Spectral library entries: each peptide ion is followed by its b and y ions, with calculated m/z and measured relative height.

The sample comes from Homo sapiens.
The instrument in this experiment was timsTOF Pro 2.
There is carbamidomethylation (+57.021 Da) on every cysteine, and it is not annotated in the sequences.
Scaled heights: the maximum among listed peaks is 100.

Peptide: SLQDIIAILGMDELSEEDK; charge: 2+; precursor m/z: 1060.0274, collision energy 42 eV
262.140	27	y2
329.182	13	b3
391.182	26	y3
444.209	39	b4
520.225	22	y4
557.293	80	b5
607.257	44	y5
670.377	58	b6
720.341	27	y6
741.414	81	b7
849.384	9	y7
854.498	73	b8
964.411	19	y8
967.582	69	b9
1024.604	17	b10
1095.451	19	y9
1152.473	100	y10
1155.644	8	b11
1265.557	49	y11
1270.671	3	b12
1378.641	18	y12
1399.714	4	b13
1449.678	14	y13
1512.798	1	b14
1562.762	28	y14
1599.830	1	b15
1675.846	3	y15

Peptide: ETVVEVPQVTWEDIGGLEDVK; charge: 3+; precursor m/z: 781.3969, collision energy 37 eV
330.166	60	b3
429.234	70	b4
490.251	100	y4
558.277	10	b5
657.345	67	b6
660.356	10	y6
717.378	68	y7
830.462	73	y8
843.423	96	y15(2+)
882.457	77	b8
945.489	78	y9
981.525	61	b9
1074.531	74	y10
1082.573	55	b10
1260.611	41	y11
1512.722	38	b13

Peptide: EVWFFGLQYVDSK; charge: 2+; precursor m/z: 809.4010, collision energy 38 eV
349.172	84	y3
415.198	97	b3
448.240	32	y4
562.266	71	b4
611.304	35	y5
739.362	55	y6
852.446	32	y7
909.468	100	y8
1056.536	39	y9
1203.604	8	y10
1389.684	16	y11

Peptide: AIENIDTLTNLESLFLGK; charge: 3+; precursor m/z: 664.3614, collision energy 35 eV
428.214	38	b4
464.287	73	y4
541.298	81	b5
577.371	51	y5
656.325	35	b6
664.403	47	y6
757.373	50	b7
793.445	100	y7
906.529	44	y8
971.504	44	b9
1020.572	15	y9